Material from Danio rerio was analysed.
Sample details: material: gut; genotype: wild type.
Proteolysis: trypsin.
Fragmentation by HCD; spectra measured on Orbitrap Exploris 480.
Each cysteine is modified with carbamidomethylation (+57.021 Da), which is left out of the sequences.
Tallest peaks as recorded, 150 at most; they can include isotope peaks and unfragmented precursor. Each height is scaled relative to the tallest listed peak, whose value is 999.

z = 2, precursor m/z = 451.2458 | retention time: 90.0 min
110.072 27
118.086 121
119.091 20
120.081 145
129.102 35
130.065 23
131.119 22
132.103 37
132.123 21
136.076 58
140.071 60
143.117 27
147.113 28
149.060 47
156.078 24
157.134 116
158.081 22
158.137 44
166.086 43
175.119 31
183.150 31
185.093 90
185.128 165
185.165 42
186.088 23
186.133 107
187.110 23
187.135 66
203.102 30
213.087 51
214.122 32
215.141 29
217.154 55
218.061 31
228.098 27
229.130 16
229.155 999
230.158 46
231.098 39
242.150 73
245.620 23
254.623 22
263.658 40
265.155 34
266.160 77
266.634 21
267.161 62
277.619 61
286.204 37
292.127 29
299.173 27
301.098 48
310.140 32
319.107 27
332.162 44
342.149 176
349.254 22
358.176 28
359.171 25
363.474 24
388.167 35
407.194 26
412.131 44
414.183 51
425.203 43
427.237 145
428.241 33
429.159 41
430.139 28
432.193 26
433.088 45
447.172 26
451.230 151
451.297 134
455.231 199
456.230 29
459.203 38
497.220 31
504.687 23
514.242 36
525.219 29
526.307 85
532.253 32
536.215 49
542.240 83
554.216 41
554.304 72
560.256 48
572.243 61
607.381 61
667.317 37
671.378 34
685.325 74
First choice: IQGCTIPI (prob. 0.99)
Modified residues: only the fixed ones | Molecular formula: C39H68N10O12S | Explained intensity: 26% | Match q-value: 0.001 | Source protein: 10-formyltetrahydrofolate dehydrogenase (aldh1l1, E3NZ06) | Location: 541-548 | Measured neutral mass: 900.477 Da | Cleavage: one end was not made by the enzyme | Order not fixed by the main ion series: I1-Q2
Peak labels: 229.155 (y(2)) | 542.240 (b(5)-H2O) | 242.150 (b(2)) | 301.098 (GCT-H2O internal) | 560.256 (b(5)) | 230.158 (y(2) iso1) | 459.203 (b(4)) | 132.103 (y(1)) | 532.253 (a(5)) | 299.173 (b(3)) | 319.107 (GCT internal) | 432.193 (GCTI internal)